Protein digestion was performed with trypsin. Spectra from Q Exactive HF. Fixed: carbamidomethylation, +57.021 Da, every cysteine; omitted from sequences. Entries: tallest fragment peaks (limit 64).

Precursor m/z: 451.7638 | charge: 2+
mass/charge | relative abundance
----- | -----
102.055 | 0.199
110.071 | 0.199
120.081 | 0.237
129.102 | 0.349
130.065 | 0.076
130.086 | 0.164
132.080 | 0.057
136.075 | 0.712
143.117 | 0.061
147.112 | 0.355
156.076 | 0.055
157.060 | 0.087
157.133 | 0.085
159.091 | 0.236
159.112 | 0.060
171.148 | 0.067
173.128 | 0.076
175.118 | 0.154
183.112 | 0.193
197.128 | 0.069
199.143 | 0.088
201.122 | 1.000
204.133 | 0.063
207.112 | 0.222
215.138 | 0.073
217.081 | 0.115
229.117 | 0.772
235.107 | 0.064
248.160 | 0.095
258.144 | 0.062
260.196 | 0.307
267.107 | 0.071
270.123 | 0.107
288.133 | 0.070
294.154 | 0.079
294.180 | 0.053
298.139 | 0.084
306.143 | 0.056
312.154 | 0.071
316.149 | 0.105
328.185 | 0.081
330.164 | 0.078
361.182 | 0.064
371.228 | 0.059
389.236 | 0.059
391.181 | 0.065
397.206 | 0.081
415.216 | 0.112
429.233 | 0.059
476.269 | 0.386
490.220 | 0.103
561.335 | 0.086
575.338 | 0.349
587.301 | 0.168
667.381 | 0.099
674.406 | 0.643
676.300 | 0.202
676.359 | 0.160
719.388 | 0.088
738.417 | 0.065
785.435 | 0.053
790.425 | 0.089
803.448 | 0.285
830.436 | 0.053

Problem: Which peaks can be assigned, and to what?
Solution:
147.112 y1+ +K
260.196 y2+ +L
389.236 y3+ +E
476.269 y4+ +S
575.338 y5+ +V
674.406 y6+ +V
803.448 y7+ +E
229.117 b2+ +VE
328.185 b3+ +V
129.102 y1-H2O+
130.086 y1-NH3+
371.228 y3-H2O+
785.435 y7-H2O+
201.122 a2+
171.148 internal VV-CO
199.143 internal VV
217.081 internal SE
298.139 internal VSE-H2O
312.154 internal SEL-H2O
316.149 internal VSE
330.164 internal SEL
415.216 internal EVVS
429.233 internal VSEL
102.055 Imm-E

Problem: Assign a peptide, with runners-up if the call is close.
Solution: VEVVSELK
Probability correct: 99%

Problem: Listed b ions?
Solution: b2 and b3.

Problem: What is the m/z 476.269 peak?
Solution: The peak at m/z 476.269 is assigned to y4+, which represents the last 4 residues (SELK), charge 1+.